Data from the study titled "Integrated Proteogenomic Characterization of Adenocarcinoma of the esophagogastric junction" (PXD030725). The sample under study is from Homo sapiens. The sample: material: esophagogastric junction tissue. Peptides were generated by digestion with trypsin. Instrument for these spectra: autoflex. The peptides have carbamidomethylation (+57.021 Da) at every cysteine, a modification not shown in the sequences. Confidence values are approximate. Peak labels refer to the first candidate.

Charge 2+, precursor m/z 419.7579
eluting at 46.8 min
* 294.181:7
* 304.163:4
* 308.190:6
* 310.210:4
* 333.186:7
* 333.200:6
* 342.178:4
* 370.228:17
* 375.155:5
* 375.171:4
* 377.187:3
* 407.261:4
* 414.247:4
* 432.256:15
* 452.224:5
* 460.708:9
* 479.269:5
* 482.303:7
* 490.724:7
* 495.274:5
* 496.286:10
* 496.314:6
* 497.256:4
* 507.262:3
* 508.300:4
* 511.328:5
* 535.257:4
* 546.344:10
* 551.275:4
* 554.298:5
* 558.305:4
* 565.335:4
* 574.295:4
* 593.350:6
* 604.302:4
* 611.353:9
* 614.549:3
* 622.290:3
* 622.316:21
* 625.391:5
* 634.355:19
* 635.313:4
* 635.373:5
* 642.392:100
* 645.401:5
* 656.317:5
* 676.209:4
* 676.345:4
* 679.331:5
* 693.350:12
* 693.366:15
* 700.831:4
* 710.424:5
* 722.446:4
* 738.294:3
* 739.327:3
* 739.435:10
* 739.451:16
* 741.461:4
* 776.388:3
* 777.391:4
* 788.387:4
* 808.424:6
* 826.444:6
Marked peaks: 294.181 (b3), 310.210 (internal PLV), 333.186 (y2), 370.228 (y6++), 407.261 (b4), 414.247 (y3-H2O), 432.256 (y3), 496.286 (internal PLVW), 642.392 (y5), 739.451 (y6)
Top hit: VPPLVWK (high)
Molecular formula: C43H67N9O8; Monoisotopic mass: 837.5113 Da; Backbone bonds with an ion: 5 of 6; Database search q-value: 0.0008; Protein: Huntingtin (HTT, P42858); Location: 2411-2417; Protein's organism: Homo sapiens